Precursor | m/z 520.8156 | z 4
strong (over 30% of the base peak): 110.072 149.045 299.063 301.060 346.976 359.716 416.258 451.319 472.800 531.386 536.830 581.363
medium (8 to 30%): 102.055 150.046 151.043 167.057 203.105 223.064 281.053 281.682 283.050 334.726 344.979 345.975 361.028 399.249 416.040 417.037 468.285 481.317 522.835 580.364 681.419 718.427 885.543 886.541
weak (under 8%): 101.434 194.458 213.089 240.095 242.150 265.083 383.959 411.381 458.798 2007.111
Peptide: [+304.2071]-YLHLLQVVETEK[+304.2071] (prob. 99%)
Calculated monoisotopic mass: 2079.2225 Da | Error: +5.2 ppm | From protein: Ras-specific guanine nucleotide-releasing factor 1 (Rasgrf1, P27671) | Species: Mus musculus | Observed mass: 2079.233 Da
Peak annotations: 102.055: imm. E | 110.072: imm. H | 242.150: internal-LQ | 281.682: y2-H2O 2+ | 359.716: b3 2+ | 416.258: b4 2+ | 451.319: y1 | 468.285: b1 | 472.800: b5 2+ | 536.830: b6 2+ | 580.364: y2 | 581.363: b2 | 681.419: y3 | 718.427: b3

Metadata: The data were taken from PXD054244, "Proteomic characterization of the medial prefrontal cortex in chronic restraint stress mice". Species: Mus musculus. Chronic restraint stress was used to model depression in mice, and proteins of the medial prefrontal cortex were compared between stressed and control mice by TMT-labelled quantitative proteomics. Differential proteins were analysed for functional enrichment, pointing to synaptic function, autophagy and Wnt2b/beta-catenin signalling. Medial prefrontal cortex lysed in SDS buffer with protease inhibitors, reduced with DTT, alkylated with iodoacetamide, acetone precipitated, digested, TMT labelled; LC-MS/MS on Orbitrap Fusion Lumos. Sample details: material: medial prefrontal cortex. Proteins were proteolysed with trypsin. The experiment used Orbitrap Fusion Lumos as its mass spectrometer.